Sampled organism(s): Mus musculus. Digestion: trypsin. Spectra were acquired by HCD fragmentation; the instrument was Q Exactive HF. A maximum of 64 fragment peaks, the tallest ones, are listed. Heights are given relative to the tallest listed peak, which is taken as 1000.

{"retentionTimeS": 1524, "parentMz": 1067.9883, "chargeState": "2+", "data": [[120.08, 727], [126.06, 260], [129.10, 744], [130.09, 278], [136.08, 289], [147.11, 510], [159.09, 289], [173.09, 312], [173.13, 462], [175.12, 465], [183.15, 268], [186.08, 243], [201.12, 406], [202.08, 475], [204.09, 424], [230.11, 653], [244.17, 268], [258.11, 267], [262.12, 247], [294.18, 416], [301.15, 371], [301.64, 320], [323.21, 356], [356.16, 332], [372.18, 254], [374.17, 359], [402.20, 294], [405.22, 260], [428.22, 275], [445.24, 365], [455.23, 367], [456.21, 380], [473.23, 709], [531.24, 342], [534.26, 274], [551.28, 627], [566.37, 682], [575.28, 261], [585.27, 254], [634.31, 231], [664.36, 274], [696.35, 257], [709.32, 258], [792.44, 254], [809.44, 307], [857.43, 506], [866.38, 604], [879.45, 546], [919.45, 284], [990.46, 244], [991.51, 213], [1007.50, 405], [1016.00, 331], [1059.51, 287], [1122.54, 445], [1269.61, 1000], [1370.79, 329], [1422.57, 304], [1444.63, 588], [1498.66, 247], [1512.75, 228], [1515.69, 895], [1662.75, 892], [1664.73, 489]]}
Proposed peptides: unknown